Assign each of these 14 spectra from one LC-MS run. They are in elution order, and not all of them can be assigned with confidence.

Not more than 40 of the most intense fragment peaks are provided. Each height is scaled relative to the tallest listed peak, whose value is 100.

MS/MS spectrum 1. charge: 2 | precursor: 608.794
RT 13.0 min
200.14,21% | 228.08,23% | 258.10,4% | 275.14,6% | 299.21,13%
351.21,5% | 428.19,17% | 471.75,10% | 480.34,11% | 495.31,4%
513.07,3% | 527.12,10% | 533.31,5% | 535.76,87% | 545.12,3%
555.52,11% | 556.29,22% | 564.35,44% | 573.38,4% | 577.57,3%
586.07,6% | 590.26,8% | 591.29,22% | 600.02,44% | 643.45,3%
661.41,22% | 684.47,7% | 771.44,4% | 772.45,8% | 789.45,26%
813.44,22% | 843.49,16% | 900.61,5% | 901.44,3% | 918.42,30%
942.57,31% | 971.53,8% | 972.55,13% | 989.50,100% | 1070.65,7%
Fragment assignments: 275.14 is y3; 533.31 is y5; 661.41 is y6; 789.45 is y7; 918.42 is y8; 989.50 is y9; 495.31 is y9++; 228.08 is b2; 299.21 is b3; 428.19 is b4; 556.29 is b5; 684.47 is b6; 813.44 is b7; 942.57 is b8; 471.75 is b8++; 564.35 is b10++; 258.10 is y3-NH3; 643.45 is y6-H2O; 771.44 is y7-H2O; 772.45 is y7-NH3; 971.53 is y9-H2O; 972.55 is y9-NH3; 200.14 is a2; 535.76 is b9++ or y10-H2O++; 600.02 is precursor-H2O++
Putative peptide: (+57.02)-AVAEQKEEQGA
Est. probability: 65%
Alternative assignments: another sequence or form (35%)

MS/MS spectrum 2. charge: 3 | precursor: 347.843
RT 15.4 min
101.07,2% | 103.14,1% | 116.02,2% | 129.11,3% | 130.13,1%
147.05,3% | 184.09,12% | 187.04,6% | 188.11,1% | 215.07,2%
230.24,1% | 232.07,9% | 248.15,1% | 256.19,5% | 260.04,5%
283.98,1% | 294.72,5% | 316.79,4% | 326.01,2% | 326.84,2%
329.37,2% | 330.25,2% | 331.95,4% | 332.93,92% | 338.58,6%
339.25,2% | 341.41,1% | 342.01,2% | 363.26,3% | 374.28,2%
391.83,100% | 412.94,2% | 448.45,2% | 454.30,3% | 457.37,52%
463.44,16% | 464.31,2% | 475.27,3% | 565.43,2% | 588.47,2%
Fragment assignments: 147.05 is y1; 475.27 is y5; 294.72 is y6++; 363.26 is y7++; 391.83 is y8++; 457.37 is y9++; 260.04 is b2; 454.30 is b4; 232.07 is a2
Putative peptide: (+57.02)-AMGHIEAGAK
Est. probability: 65%
Alternative assignments: another sequence or form (35%)

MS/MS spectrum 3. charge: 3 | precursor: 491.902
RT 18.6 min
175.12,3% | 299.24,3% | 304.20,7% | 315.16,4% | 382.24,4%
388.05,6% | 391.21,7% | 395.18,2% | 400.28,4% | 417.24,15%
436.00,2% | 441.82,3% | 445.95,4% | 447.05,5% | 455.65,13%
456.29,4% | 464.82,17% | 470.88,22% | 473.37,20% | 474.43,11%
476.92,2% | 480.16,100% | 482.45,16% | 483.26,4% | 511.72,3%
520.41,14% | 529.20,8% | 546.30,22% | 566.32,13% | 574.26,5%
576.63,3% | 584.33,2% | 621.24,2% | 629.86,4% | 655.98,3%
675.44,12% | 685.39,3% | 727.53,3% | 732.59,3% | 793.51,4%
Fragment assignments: 175.12 is y1; 304.20 is y2; 417.24 is y3; 546.30 is y4; 675.44 is y5; 395.18 is y6++; 445.95 is y7++; 629.86 is y10++; 584.33 is b5; 685.39 is b6; 464.82 is b8++; 566.32 is b5-H2O; 455.65 is b8-H2O++; 520.41 is b9-H2O++; 529.20 is b9++ or y4-NH3
Putative peptide: (+57.02)-GTRPDTNEEIER
Est. probability: 65%
Alternative assignments: another sequence or form (35%)

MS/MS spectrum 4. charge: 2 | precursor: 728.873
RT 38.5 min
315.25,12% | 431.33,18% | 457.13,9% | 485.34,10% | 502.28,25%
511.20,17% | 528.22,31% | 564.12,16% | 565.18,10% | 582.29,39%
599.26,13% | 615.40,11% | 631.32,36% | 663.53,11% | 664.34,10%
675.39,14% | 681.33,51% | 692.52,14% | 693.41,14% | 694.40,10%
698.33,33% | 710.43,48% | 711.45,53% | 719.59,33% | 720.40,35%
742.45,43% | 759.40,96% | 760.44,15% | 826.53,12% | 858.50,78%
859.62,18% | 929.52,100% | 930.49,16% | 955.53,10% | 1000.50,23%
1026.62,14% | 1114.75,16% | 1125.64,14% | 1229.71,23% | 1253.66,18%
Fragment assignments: no assignments
Putative peptide: no peptide assigned

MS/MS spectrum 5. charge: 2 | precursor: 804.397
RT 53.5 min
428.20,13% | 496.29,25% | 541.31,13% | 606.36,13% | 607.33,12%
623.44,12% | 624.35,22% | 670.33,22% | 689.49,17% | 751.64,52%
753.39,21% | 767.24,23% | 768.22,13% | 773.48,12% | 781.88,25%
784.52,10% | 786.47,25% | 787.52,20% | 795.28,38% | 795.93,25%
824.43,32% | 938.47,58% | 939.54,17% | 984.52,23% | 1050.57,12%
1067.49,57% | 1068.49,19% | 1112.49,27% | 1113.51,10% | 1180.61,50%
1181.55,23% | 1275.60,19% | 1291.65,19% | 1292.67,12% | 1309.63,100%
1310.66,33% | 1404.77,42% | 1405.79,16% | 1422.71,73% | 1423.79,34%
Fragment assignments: 496.29 is y4; 624.35 is y5; 753.39 is y6; 824.43 is y7; 938.47 is y8; 1067.49 is y9; 1180.61 is y10; 1309.63 is y11; 1422.71 is y12; 428.20 is b3; 541.31 is b4; 670.33 is b5; 784.52 is b6; 984.52 is b8; 1112.49 is b9; 1275.60 is b10; 1404.77 is b11; 606.36 is y5-H2O; 1050.57 is y9-NH3; 1291.65 is y11-H2O; 795.28 is precursor-H2O++; 939.54 is y8 isotope; 1068.49 is y9 isotope; 1113.51 is b9 isotope; 1181.55 is y10 isotope; 1292.67 is y11-H2O isotope; 1310.66 is y11 isotope; 1405.79 is b11 isotope; 1423.79 is y12 isotope
Putative peptide: (+57.02)-KLELENAEQYEGK
Est. probability: 85%
Alternative assignments: another sequence or form (15%)
Modifications: carbamidomethylation on the N-terminus | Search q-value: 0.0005 | Source protein: Ferredoxin--NADP reductase 2 (yumC, O05268) | Location: 128-140

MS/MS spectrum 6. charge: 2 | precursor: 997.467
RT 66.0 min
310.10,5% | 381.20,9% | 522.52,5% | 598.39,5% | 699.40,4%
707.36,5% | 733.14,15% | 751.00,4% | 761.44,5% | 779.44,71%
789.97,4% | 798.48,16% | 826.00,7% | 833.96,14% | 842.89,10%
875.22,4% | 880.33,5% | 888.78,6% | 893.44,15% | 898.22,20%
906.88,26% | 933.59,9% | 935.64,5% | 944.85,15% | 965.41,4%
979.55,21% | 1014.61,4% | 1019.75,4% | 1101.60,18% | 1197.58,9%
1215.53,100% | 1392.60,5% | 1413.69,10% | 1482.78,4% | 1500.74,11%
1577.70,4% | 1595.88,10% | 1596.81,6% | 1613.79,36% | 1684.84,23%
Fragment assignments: 310.10 is y2; 381.20 is y3; 779.44 is y7; 893.44 is y8; 1392.60 is y13; 1014.61 is b10; 1101.60 is b11; 1215.53 is b12; 1413.69 is b14; 707.36 is b14++; 1500.74 is b15; 751.00 is b15++; 1613.79 is b16; 1684.84 is b17; 842.89 is b17++; 906.88 is b18++; 761.44 is y7-H2O; 1197.58 is b12-H2O; 1482.78 is b15-H2O; 1595.88 is b16-H2O; 833.96 is b17-H2O++; 798.48 is a8 or b16-H2O++
Putative peptide: AMTNLASHSTSNPTSIAQY
Est. probability: 99%
Alternative assignments: nothing close
Modifications: none | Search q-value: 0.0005 | Source protein: Aspartate aminotransferase (aspB, P53001) | Location: 258-276

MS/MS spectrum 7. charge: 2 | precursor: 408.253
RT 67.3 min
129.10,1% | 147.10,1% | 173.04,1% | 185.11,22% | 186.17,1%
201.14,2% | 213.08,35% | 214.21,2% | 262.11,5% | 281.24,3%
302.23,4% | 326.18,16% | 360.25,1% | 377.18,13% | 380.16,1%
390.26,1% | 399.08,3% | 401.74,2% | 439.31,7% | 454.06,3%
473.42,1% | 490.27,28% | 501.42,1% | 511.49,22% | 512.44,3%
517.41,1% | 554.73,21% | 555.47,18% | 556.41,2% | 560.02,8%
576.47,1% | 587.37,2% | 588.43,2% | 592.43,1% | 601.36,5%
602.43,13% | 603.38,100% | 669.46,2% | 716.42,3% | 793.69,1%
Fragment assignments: 262.11 is y2; 377.18 is y3; 490.27 is y4; 603.38 is y5; 302.23 is y5++; 716.42 is y6; 213.08 is b2; 326.18 is b3; 439.31 is b4; 185.11 is a2
Putative peptide: VLLLN(+0.98)SR
Est. probability: 99%
Alternative assignments: nothing close
Modifications: deamidation on N5 | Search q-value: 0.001 | Source protein: Glyceraldehyde-3-phosphate dehydrogenase 2 (gapB, O34425) | Location: 72-78

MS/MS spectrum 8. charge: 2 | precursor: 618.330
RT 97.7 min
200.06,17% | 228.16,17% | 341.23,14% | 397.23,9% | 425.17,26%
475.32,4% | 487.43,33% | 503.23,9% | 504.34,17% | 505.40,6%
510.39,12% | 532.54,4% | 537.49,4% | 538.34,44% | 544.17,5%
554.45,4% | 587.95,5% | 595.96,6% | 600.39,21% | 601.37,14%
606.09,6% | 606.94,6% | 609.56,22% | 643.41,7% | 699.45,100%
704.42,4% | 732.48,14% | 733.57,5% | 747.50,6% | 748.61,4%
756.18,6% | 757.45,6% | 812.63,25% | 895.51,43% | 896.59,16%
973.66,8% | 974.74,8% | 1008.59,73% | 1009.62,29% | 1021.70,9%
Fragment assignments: 895.51 is y7; 1008.59 is y8; 228.16 is b2; 341.23 is b3; 200.06 is a2; 704.42 is a6; 504.34 is y4 or b4; 732.48 is y6 or b6; 609.56 is precursor-H2O++; 896.59 is y7 isotope; 1009.62 is y8 isotope
Putative peptide: (+57.02)-GIIYIDEIDK
Est. probability: 60%
Alternative assignments: another sequence or form (40%)

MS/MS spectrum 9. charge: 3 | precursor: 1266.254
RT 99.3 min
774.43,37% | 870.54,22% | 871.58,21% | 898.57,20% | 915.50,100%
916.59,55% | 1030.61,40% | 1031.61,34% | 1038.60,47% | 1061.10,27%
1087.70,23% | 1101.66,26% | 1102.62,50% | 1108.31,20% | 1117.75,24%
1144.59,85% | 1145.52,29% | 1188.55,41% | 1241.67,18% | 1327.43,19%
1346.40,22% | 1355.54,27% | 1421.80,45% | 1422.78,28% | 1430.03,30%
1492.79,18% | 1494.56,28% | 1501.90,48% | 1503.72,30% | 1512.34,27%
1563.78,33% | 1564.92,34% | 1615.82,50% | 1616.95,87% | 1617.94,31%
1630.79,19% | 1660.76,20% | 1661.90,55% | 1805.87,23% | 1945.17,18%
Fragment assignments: 774.43 is y6; 1087.70 is y9; 1144.59 is y10; 1421.80 is y12; 1492.79 is y13; 1563.78 is y14; 1630.79 is b16; 915.50 is b18++; 1061.10 is b21++; 1117.75 is b22++; 1188.55 is b24++; 1327.43 is b26++; 1355.54 is b27++; 1512.34 is b30++; 1241.67 is y11-NH3; 1145.52 is y10 isotope; 1422.78 is y12 isotope; 1564.92 is y14 isotope
Putative peptide: AM(+15.99)TN(+0.98)LASHSTSNPTSIAQYGAIAAYNGPSEPLEEMR
Est. probability: 55%
Alternative assignments: AM(+15.99)TNLASHSTSN(+0.98)PTSIAQYGAIAAYNGPSEPLEEMR (20%); another sequence or form (25%)

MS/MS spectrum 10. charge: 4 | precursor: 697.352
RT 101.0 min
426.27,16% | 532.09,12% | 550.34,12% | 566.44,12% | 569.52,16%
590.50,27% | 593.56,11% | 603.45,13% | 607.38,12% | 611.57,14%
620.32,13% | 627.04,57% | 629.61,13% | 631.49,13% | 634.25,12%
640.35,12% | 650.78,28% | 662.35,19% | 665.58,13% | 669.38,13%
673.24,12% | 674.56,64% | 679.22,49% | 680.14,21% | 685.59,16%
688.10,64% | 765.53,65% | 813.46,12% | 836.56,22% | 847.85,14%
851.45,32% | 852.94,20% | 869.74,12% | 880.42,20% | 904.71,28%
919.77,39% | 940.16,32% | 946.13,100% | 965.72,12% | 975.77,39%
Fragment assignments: 765.53 is y7; 590.50 is y17+++; 847.85 is b16++; 904.71 is b17++; 940.16 is b18++; 627.04 is b18+++; 975.77 is b19++; 674.56 is b20+++; 426.27 is b4-NH3; 593.56 is b12++ or y5; 836.56 is y8 or y16++
Putative peptide: KNSIEATDGTPAHLQMLAAAGDFEGLK picked at isotope +1
Est. probability: 80%
Alternative assignments: another sequence or form (20%)

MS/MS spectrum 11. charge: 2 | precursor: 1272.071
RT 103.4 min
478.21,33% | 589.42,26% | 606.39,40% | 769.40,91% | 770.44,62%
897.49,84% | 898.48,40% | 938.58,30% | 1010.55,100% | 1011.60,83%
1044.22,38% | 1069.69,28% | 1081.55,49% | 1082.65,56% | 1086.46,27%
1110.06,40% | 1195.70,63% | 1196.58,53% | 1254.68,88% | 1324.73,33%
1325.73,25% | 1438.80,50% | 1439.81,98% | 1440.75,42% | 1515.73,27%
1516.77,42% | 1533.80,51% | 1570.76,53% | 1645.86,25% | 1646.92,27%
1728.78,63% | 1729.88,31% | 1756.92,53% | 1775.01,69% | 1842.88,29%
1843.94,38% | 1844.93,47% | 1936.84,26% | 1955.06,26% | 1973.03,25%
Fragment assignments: 478.21 is y4; 606.39 is y5; 769.40 is y6; 897.49 is y7; 1010.55 is y8; 1081.55 is y9; 1439.81 is y12; 1570.76 is y13; 1728.78 is y15; 1843.94 is y16; 1973.03 is y17; 1044.22 is y18++; 1533.80 is b14; 1775.01 is b16; 589.42 is y5-NH3; 1086.46 is b10-H2O; 1515.73 is b14-H2O; 1516.77 is b14-NH3; 1756.92 is b16-H2O; 898.48 is y7 isotope; 1440.75 is y12 isotope; 1729.88 is y15 isotope; 1844.93 is y16 isotope
Putative peptide: ILVMNEDGTMNEN(+0.98)ALQYQGMDR
Est. probability: 55%
Alternative assignments: ILVMNEDGTMN(+0.98)ENALQYQGMDR (40%)
Source protein: Valine--tRNA ligase (valS, Q05873) | Location: 298-319

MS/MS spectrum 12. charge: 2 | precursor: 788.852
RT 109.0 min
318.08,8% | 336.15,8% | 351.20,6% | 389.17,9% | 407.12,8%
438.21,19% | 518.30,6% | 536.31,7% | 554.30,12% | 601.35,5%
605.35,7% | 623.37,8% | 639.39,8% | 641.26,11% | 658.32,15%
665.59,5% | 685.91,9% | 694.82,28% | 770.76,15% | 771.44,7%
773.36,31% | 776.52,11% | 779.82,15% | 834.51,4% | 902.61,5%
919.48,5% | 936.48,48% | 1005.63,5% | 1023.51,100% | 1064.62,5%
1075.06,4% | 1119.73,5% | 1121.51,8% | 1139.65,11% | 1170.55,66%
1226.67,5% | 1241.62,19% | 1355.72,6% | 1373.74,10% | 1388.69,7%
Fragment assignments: 351.20 is y3; 438.21 is y4; 601.35 is y5; 658.32 is y6; 773.36 is y7; 936.48 is y8; 1023.51 is y9; 1170.55 is y10; 1241.62 is y11; 1388.69 is y12; 694.82 is y12++; 336.15 is b3; 407.12 is b4; 554.30 is b5; 641.26 is b6; 1139.65 is b10; 1226.67 is b11; 1373.74 is b12; 685.91 is y12-H2O++; 318.08 is b3-H2O; 389.17 is b4-H2O; 536.31 is b5-H2O; 623.37 is b6-H2O; 1121.51 is b10-H2O; 1355.72 is b12-H2O; 779.82 is precursor-H2O++
Putative peptide: STFAFSYDGYSFGK
Est. probability: 99%
Alternative assignments: nothing close
Modifications: none | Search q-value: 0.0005

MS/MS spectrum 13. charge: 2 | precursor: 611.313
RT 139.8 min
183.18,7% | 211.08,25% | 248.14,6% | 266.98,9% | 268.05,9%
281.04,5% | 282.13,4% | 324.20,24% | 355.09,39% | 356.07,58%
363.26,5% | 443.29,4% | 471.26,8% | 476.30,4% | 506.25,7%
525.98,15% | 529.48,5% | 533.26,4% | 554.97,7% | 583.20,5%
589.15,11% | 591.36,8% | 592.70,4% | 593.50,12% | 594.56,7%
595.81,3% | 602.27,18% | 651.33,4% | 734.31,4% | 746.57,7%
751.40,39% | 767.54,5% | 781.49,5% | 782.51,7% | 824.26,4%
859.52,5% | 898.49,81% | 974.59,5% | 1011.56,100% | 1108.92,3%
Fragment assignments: no assignments
Putative peptide: none found

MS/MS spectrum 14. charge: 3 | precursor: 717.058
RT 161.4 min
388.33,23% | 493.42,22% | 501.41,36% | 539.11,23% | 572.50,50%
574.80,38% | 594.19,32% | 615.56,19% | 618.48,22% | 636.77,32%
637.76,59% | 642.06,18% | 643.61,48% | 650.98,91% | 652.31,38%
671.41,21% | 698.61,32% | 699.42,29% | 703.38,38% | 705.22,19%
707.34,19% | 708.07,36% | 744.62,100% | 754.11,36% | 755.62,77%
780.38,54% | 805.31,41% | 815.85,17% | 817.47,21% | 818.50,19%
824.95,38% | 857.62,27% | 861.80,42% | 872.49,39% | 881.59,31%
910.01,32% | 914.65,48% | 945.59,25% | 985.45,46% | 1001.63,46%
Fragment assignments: 388.33 is y4; 501.41 is y5; 572.50 is y6; 643.61 is y7; 744.62 is y8; 857.62 is y9; 914.65 is y10; 1001.63 is y11; 872.49 is b8; 574.80 is b10++; 618.48 is b11++; 703.38 is b13++; 754.11 is b14++; 824.95 is b16++; 881.59 is b17++; 910.01 is b18++; 945.59 is b19++
Putative peptide: (+26.02)-VC(+57.02)VATLSDIYSGITAAIGALK
Est. probability: 65%
Alternative assignments: another sequence or form (35%)

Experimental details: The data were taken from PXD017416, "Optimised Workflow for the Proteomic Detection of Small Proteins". Source species: Bacillus subtilis subsp. subtilis str. 168. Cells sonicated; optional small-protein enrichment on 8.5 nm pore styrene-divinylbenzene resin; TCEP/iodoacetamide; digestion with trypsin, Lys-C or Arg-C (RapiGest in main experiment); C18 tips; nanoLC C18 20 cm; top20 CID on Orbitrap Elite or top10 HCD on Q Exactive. Recorded for this sample: strain: 168 trp+; material: cells; extract: trypsin digest; method: LTQ Orbitrap Elite, CID. Enzyme: trypsin. Fragmentation was done with CID. The fragment scans are low resolution (about ±0.5 m/z).